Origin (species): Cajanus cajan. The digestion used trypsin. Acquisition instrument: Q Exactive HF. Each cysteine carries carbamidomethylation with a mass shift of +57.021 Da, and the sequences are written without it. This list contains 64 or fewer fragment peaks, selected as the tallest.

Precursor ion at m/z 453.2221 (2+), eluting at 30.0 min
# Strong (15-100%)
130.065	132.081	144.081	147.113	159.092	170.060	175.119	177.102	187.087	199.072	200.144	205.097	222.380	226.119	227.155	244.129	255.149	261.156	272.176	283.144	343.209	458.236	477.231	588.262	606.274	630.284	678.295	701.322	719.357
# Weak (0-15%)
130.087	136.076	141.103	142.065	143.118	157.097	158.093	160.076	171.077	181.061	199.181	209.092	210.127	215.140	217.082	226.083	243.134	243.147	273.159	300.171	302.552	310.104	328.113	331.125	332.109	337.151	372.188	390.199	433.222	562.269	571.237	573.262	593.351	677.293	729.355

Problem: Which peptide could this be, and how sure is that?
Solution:
* WIESENK, 99%

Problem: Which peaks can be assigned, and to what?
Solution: 147.113 is y1, 261.156 is y2, 390.199 is y3, 477.231 is y4, 606.274 is y5, 719.357 is y6, 300.171 is b2, 130.087 is y1-NH3, 243.147 is y2-H2O, 244.129 is y2-NH3, 372.188 is y3-H2O, 588.262 is y5-H2O, 272.176 is a2, 331.125 is int SEN, 159.092 is immonium W

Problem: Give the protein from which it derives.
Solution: Dipeptidyl peptidase family member 6 (KK1_025964, A0A151SBS0), residues 330 to 336 (shared; other genes: 2).

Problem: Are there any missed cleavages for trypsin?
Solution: None.